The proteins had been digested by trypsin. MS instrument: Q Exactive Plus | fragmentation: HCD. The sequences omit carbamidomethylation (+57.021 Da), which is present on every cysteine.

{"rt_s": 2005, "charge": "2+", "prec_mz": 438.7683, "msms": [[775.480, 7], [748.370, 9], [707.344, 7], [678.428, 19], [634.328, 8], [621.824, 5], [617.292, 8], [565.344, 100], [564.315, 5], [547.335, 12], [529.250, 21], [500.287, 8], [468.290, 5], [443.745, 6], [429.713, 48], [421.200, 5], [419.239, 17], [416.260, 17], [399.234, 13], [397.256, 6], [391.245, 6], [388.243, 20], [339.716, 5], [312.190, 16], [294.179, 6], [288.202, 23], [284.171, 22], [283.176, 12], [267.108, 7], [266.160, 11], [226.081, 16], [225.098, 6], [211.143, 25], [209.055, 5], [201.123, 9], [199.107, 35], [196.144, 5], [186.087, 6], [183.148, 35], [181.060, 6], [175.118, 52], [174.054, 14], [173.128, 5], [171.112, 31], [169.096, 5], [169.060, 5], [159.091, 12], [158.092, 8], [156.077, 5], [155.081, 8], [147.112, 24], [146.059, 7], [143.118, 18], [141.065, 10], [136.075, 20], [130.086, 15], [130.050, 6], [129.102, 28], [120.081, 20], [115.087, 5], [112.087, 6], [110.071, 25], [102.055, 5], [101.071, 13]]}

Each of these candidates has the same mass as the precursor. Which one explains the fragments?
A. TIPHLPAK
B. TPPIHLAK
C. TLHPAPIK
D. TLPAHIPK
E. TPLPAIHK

Option: E; peptide: TPLPAIHK. Matched b and y ions by option: 6 for A, 7 for B, 3 for C, 6 for D and 12 for E.

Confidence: near certain
Interpreted peaks: y1 (147.112), y2 (284.171), y3 (397.256), y4 (468.290), y5 (565.344), y5^2 (283.176), y6 (678.428), y6^2 (339.716), y7 (775.480), y7^2 (388.243), b2 (199.107), b3 (312.190), y1-H2O (129.102), y1-NH3 (130.086), y2-H2O (266.160), b3-H2O (294.179), a2 (171.112), int(PAIH) (419.239), imm H (110.071)